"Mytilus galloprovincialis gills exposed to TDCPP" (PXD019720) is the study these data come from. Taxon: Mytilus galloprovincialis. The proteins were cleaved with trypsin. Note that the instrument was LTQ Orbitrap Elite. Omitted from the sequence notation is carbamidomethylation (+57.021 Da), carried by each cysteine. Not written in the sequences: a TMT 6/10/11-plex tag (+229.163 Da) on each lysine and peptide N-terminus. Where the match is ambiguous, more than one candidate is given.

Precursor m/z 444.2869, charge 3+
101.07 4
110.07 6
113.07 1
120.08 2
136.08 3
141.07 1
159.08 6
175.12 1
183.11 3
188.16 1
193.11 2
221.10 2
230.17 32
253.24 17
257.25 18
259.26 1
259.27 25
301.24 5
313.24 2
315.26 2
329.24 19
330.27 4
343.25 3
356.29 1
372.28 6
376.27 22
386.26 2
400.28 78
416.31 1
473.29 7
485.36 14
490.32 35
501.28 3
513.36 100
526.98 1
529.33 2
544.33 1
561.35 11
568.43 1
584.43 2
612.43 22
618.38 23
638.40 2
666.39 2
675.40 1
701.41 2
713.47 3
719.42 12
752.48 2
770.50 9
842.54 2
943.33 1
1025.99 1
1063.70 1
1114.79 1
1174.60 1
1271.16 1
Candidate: VAIVTGANK
Certainty: confident
PTMs: only the fixed ones
Theoretical neutral mass: 1329.8386 Da
Bonds covered: 8 of 8
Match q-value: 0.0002
Residues the ladder does not order: none
Interpreted peaks: [(141.07, "internal TG-H2O"), (159.08, "internal TG"), (230.17, "intact tag"), (301.24, "a1+"), (329.24, "b1+"), (372.28, "a2+"), (376.27, "y1+"), (400.28, "b2+"), (473.29, "y2-NH3+"), (485.36, "a3+"), (490.32, "y2+"), (513.36, "b3+"), (544.33, "y3-NH3+"), (561.35, "y3+"), (584.43, "a4+"), (612.43, "b4+"), (618.38, "y4+"), (701.41, "y5-H2O+"), (713.47, "b5+"), (719.42, "y5+"), (752.48, "b6-H2O+"), (770.50, "b6+")]